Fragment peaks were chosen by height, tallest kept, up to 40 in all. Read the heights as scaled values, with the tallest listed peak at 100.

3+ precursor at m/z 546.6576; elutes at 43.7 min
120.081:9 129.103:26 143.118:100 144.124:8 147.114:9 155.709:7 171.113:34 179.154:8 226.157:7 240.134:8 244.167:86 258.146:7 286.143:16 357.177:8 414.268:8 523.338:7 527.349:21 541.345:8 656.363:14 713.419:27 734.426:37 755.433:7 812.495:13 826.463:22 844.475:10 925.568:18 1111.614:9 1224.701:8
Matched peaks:
143.118,a2+
244.167,y2+
734.426,y14++
171.113,b2+
713.419,y7+
129.103,y1-H2O+
826.463,b8+
527.349,y5+
925.568,y9+
286.143,b3+
812.495,y8+
1111.614,b11+
147.114,y1+
414.268,y4+
357.177,b4+
144.124,a2+ isotope
1224.701,b12+
258.146,a3+
226.157,y2-H2O+
Putative peptide: AVDAVEKLVADLGIPK (0.99)
Modified residues: none | Elemental formula: C74H128N18O23 | Error: +6.7 ppm | Matched intensity: 86% | Bond coverage: 10 of 15 | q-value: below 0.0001 | From protein: Iron-containing alcohol dehydrogenase (GFC01_00340, A0A6N7IL94) | Residues: 324-339 | Precursor neutral mass: 1636.951 Da

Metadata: The analysed material came from Desulfofundulus sp. TPOSR. Sample details: strain: TPOSR (DSM 110707); genome: GCF_011393055.1; material: cells; treatment: lactate (20 mM) as electron donor; time: mid-exponential phase. The proteins had been digested by trypsin. MS2 spectra: HCD, acquired on Orbitrap Exploris 480.